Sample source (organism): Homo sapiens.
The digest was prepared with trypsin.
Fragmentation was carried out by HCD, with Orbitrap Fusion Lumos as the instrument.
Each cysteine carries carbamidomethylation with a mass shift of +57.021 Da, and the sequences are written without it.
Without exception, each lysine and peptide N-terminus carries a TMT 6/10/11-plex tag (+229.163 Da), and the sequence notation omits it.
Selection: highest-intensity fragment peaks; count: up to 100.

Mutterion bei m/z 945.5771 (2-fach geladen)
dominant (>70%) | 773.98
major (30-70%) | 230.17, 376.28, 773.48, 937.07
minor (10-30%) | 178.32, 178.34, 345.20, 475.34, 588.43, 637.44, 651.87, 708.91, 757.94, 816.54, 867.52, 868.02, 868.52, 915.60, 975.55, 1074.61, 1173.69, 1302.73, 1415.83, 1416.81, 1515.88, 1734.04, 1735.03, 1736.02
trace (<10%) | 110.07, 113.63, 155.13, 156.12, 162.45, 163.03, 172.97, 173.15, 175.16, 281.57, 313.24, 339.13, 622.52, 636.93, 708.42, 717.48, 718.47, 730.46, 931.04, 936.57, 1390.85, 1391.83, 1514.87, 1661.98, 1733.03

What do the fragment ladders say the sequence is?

A precursor at m/z 945.5771 with charge 2+ means a neutral mass of 1889.140 Da.

y ions: C-terminus first, starting mass water plus a proton (19.018):
y1 376.28: +357.26 = K(+229.16)
y2 475.34: +99.06 = V
y3 588.43: +113.09 = L/I
y4 717.48: +129.05 = E
y5 816.54: +99.06 = V
y6 915.60: +99.06 = V
Mass difference, last y ion to MH+: 974.55 = unidentified residues

b series, reading in from the N-terminus, initial value a proton (1.007):
b1 345.20: +344.19 = D with the terminal +229.16
b? 975.55: +630.35 = unidentified residues
b? 1074.61: +99.06 = V
b? 1173.69: +99.08 = V
b? 1302.73: +129.04 = E
b? 1415.83: +113.10 = L/I
Interval from the last b ion to the full peptide (MH+ less H2O): 456.31 = a mass that would fit K(+229.16) + V

Partial sequence: D{630.35}VVELVK. Any L could be I.

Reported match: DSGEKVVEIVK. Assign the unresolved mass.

The gap of 630.35 is SGEK[TMT6plex], calculated 630.354.
Calculated mass 1889.144 Da; observed 1889.140 Da.

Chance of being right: 99%
Peak identities:
230.17: cleaved tag
376.28: y1
773.48: y10++
937.07: precursor-NH3++
1302.73: b8
475.34: y2
651.87: b8++
975.55: b5
1074.61: b6
588.43: y3
816.54: y5
1173.69: b7
1415.83: b9
915.60: y6
637.44: y7++ iso1
345.20: b1
757.94: b10++
936.57: precursor-H2O++
636.93: y7++
708.42: b9++
1514.87: b10
717.48: y4